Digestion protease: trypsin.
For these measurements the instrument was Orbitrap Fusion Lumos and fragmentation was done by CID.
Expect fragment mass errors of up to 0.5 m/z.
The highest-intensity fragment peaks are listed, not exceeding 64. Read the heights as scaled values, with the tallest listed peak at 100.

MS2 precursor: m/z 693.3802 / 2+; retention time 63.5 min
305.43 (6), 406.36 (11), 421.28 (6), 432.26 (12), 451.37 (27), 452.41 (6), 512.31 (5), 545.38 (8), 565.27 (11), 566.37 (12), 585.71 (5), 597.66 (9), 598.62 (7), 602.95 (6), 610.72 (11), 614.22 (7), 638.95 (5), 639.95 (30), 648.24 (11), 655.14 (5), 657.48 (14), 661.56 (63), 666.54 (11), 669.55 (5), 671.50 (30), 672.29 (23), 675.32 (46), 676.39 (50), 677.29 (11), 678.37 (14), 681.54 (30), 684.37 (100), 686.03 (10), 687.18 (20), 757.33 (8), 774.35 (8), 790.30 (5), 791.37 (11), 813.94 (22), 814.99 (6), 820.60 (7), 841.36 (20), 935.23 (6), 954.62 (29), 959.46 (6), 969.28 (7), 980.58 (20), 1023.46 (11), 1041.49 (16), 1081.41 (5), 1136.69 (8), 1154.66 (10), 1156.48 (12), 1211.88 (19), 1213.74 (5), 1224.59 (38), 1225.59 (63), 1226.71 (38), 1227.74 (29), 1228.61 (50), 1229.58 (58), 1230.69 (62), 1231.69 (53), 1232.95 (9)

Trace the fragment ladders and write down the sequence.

Precursor record: m/z 693.3802 | charge 2+ | neutral mass 1384.746 Da.

y fragments, read from the C-terminus, starting with one water and one proton (19.018):
y? 432.26: +413.24 = an unassigned stretch
y? 545.38: +113.12 = L/I
y? 820.60: +275.22 = maybe C(+57.02) + D, or F + Q, or M(+15.99) + Q; order not shown
y? 980.58: +159.98 = C(+57.02)
How far from the last y ion to MH+? 405.17 = T with the terminal +304.21

For the b series, read from the N-terminus and start from a proton (1.007):
b1 406.36: +405.35 = T with the terminal +304.21
b2 566.37: +160.01 = C(+57.02)
b4 841.36: +274.99 = maybe C(+57.02) + D, or F + Q, or M(+15.99) + Q; order not shown
b5 954.62: +113.26 = L/I
b6 1041.49: +86.87 = S
b7 1154.66: +113.17 = L/I
b8 1211.88: +57.22 = G
The gap from the last b ion to the whole peptide (MH+, less water) is 155.86, which corresponds to R

Partial sequence: [TMTpro]-TC[Carbamidomethyl](274.99 Da)LSLGR. Any L could be I.

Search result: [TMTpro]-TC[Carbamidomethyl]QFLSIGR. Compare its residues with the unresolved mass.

274.99: QF, 275.127 by calculation
The whole peptide comes to 1384.746 Da, against 1384.746 measured.

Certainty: near certain, 99%
Fragment assignments: b1 406.36; y4 432.26; y5 545.38; b2 566.37; a3 666.54; b3-H2O 676.39; precursor-H2O^2 684.37; y7 820.60; b4 841.36; b5 954.62; y8 980.58; b6-H2O 1023.46; b6 1041.49; b7-H2O 1136.69; b7 1154.66; b8 1211.88